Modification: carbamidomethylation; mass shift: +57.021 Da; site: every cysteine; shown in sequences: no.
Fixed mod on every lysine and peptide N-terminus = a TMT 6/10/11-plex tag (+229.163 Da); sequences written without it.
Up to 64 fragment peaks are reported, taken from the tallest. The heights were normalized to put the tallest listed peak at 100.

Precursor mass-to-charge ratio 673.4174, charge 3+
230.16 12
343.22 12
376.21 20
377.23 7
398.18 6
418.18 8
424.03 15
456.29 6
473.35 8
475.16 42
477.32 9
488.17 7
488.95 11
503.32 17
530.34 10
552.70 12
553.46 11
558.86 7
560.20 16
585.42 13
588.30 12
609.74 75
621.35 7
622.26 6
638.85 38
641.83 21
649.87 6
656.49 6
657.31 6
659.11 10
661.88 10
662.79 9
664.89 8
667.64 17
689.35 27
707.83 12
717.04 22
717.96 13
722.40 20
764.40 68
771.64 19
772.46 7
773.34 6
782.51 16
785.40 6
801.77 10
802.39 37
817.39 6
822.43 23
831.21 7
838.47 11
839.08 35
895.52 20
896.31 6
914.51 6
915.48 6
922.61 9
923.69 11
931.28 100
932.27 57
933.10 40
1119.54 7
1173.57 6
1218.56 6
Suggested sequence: LIEVTEEELKK
Confidence: good
Other contenders: n/a
Mods: only the fixed ones
Theoretical neutral mass: 2017.2279 Da
Residues whose order the peaks leave open: V4-T5, L9-K10
Annotation:
b1 343.22
y1 376.21
y1+i 377.23
y3^2 424.03
b2 456.29
y5^2 552.70
b3 585.42
a4 656.49
y7-18^2 659.11
b5 785.40
b10^2 822.43
y10^2 838.47
b6 914.51

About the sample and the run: The sample originates from Homo sapiens. Enzyme: trypsin. Peptides were fragmented with CID and the spectra were recorded on Orbitrap Fusion Lumos. Expect fragment mass errors of up to 0.5 m/z.